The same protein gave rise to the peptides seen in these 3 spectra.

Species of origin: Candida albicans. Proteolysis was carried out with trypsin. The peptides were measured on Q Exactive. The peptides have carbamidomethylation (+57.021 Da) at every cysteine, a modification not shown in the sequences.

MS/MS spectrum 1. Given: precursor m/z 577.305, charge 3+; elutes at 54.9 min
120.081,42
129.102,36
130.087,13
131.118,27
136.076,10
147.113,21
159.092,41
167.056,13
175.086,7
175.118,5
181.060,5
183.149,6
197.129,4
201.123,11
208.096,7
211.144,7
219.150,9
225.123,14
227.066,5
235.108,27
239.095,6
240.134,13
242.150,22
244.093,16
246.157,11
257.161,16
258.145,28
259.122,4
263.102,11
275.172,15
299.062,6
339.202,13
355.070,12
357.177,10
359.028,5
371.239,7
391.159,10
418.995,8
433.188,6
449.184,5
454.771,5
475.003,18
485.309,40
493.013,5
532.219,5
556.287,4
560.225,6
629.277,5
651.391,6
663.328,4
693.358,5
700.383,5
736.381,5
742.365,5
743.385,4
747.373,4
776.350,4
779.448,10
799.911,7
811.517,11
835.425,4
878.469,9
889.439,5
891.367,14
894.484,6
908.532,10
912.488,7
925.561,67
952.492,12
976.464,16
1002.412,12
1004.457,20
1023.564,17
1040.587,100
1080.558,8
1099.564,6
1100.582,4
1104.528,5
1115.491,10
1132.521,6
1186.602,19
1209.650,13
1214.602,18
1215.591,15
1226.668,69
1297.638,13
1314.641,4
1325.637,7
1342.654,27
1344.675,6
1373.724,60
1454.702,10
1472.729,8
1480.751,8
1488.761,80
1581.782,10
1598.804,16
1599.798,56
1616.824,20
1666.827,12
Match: IQDFWDNGRIPLQK
Est. probability: 99%
Explained peaks: 147.113 (y_1), 275.172 (y_2), 485.309 (y_4), 811.517 (y_7), 925.561 (y_8), 1040.587 (y_9), 1226.668 (y_10), 1373.724 (y_11), 1488.761 (y_12), 1616.824 (y_13), 242.150 (b_2), 357.177 (b_3), 1132.521 (b_9), 1342.654 (b_11), 129.102 (y_1-H2O), 130.087 (y_1-NH3), 257.161 (y_2-H2O), 258.145 (y_2-NH3), 908.532 (y_8-NH3), 454.771 (y_8-NH3 2+), 1023.564 (y_9-NH3), 1209.650 (y_10-NH3), 1598.804 (y_13-H2O), 1599.798 (y_13-NH3), 799.911 (y_13-H2O 2+), 225.123 (b_2-NH3), 1115.491 (b_9-NH3), 1325.637 (b_11-NH3), 1104.528 (a_9), 183.149 (int. IP-CO), 211.144 (int. IP), 235.108 (int. DF-CO), 244.093 (int. QD), 263.102 (int. DF), 339.202 (int. PLQ), 391.159 (int. QDF), 449.184 (int. DFW), 120.081 (imm F), 159.092 (imm W)

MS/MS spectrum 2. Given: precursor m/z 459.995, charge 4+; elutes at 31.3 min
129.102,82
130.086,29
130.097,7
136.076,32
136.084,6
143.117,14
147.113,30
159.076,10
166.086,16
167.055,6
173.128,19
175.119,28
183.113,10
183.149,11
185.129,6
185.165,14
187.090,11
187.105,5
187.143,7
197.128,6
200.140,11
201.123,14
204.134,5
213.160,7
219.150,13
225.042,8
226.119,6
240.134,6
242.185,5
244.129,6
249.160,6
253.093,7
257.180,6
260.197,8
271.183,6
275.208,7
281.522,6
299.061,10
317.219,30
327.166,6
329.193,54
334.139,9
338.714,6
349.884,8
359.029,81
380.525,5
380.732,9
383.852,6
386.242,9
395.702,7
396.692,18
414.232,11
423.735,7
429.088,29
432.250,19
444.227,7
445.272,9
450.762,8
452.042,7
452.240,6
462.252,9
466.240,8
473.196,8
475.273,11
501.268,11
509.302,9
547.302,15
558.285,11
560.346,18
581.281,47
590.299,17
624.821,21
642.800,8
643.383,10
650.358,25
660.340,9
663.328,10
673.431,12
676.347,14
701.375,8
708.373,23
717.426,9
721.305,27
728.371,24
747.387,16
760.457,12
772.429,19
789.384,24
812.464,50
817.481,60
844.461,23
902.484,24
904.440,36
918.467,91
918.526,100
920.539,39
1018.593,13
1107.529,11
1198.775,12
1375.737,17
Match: VM[Oxidation]KDCGLVTGSLKDGIK
Est. probability: 99%
Explained peaks: 147.113 (y_1), 260.197 (y_2), 317.219 (y_3), 432.250 (y_4), 560.346 (y_5), 673.431 (y_6), 760.457 (y_7), 380.732 (y_7 2+), 817.481 (y_8), 918.526 (y_9), 509.302 (y_10 2+), 789.384 (b_15 2+), 129.102 (y_1-H2O), 130.086 (y_1-NH3), 242.185 (y_2-H2O), 414.232 (y_4-H2O), 450.762 (y_9-H2O 2+), 183.113 (b_2-CH4SO), 386.242 (int. GSLK)

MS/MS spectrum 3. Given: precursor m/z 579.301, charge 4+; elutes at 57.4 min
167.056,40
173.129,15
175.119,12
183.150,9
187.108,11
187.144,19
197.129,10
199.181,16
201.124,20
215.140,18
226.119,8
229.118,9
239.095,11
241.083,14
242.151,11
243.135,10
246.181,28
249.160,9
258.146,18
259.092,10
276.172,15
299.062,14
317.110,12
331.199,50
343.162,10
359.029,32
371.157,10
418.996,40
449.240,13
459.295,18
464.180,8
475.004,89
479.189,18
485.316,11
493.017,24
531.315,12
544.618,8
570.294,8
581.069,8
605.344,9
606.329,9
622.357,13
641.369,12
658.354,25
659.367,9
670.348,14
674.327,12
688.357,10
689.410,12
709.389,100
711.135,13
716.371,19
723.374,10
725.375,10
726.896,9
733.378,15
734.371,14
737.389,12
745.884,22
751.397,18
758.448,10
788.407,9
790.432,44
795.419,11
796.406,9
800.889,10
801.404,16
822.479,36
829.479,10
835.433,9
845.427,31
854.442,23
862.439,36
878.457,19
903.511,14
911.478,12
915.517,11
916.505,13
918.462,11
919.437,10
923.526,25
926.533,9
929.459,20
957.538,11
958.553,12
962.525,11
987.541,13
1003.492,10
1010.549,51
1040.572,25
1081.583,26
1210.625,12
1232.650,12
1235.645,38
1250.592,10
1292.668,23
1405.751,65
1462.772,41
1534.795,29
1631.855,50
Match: FKSLEEQLEEASTISYKPSK
Est. probability: 99%
Explained peaks: 331.199 (y_3), 459.295 (y_4), 622.357 (y_5), 709.389 (y_6), 822.479 (y_7), 923.526 (y_8), 1010.549 (y_9), 1081.583 (y_10), 1210.625 (y_11), 670.348 (y_12 2+), 726.896 (y_13 2+), 276.172 (b_2), 734.371 (b_6), 862.439 (b_7), 723.374 (b_19 3+), 716.371 (b_6-H2O), 919.437 (b_16-H2O 2+)

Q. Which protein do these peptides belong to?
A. Mitochondrial 54S ribosomal protein YmL10/YmL18 (MRPL10, Q59ZI7).

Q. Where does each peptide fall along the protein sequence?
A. IQDFWDNGRIPLQK (105-118), VMKDCGLVTGSLKDGIK (126-142), FKSLEEQLEEASTISYKPSK (257-276).

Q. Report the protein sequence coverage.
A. 51 of 283 residues; coverage 18%.